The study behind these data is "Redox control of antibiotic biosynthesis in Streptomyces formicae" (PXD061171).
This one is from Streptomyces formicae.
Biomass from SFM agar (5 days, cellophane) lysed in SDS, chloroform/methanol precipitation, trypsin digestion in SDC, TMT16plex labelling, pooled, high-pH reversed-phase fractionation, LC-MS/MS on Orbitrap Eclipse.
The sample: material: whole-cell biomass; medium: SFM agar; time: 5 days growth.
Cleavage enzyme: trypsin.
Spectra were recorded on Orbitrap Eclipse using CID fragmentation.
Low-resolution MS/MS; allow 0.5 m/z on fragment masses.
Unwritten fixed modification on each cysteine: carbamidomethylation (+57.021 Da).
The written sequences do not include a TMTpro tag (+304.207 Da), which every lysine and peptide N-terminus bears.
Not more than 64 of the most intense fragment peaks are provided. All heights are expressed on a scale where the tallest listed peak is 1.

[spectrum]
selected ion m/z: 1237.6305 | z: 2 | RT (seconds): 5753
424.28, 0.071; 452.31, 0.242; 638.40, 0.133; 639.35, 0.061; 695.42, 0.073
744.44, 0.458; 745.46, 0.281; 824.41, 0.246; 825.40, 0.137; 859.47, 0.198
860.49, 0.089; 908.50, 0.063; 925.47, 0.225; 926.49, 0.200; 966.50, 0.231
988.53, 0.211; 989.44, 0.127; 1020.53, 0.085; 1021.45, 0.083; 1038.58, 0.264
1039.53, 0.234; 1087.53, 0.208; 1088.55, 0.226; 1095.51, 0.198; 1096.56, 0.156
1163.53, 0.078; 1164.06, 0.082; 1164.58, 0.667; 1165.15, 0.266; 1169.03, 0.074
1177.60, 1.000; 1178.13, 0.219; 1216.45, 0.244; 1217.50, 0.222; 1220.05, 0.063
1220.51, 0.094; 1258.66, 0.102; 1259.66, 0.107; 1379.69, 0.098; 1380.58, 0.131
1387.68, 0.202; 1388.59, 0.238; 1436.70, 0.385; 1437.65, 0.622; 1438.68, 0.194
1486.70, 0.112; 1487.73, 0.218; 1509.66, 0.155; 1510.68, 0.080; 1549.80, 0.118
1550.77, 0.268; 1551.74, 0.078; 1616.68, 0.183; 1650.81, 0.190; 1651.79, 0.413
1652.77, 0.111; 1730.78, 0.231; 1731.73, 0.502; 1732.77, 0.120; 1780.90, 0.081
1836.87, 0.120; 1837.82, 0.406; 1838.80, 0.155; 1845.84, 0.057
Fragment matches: y7+ = 744.44 | y8+ +D = 859.47 | y9+ +E = 988.53 | y10+ +V = 1087.53 | y12+ +YE = 1379.69 | y13+ +G = 1436.70 | y14+ +L = 1549.80 | y15+ +T = 1650.81 | y17+ +GE = 1836.87 | b1+ +F = 452.31 | b2+ +W = 638.40 | b3+ +G = 695.42 | b4+ +E = 824.41 | b5+ +T = 925.47 | b6+ +L = 1038.58 | b7+ +G = 1095.51 | b8+ +Y = 1258.66 | b9+ +E = 1387.68 | b10+ +V = 1486.70 | b12+ +ED = 1730.78 | b5-NH3+ = 908.50 | b6-H2O+ = 1020.53 | a1+ = 424.28 | b2+ iso1 = 639.35 | y7+ iso1 = 745.46 | b4+ iso1 = 825.40 | y8+ iso1 = 860.49 | y9+ iso1 = 989.44 | b7+ iso1 = 1096.56
Candidate: FWGETLGYEVEDNSALIAR
Assignment confidence: 0.99
Molecular formula: C106[13C]7H169N25[15N]2O35
Precursor mass error: +0.6 ppm
Bonds covered: 12 of 18
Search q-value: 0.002
Organism: Streptomyces formicae
Order not fixed by the main ion series: N13-R19